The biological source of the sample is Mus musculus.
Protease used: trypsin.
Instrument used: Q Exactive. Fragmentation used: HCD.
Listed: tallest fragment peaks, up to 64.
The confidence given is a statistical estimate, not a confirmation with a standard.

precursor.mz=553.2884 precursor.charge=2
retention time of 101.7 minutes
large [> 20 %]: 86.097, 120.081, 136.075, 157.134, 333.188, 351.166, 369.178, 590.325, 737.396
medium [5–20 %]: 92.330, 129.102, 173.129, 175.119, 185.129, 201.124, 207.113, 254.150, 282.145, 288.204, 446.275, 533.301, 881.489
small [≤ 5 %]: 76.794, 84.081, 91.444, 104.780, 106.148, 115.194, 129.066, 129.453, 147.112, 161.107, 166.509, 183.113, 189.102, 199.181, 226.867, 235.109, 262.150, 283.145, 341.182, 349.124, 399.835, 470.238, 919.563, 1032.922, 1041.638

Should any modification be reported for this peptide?
Yes, record cyclisation to pyroglutamate on the N-terminus.

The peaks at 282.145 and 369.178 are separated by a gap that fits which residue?
The step is 87.033; serine (S) has residue mass 87.032 and matches it.

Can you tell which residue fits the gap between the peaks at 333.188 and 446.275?
The spacing of 113.087 matches leucine or isoleucine (L/I), whose residue mass is 113.084.

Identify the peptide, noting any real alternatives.
#1 [Gln->pyro-Glu]-QGLSFGSLASR, probability 99%

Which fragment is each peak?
[(86.10, "Imm-L/I"), (590.33, "y6"), (120.08, "Imm-F"), (351.17, "b4-H2O"), (737.40, "y7"), (333.19, "y3"), (157.13, "internal LA-CO"), (369.18, "b4"), (185.13, "internal LA"), (207.11, "internal SF-CO"), (533.30, "y5"), (282.15, "b3"), (446.28, "y4"), (254.15, "a3"), (175.12, "y1"), (173.13, "internal LS-CO"), (201.12, "internal LS"), (341.18, "a4"), (262.15, "y2"), (183.11, "internal LS-H2O"), (235.11, "internal SF")]

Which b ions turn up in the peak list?
b3 and b4.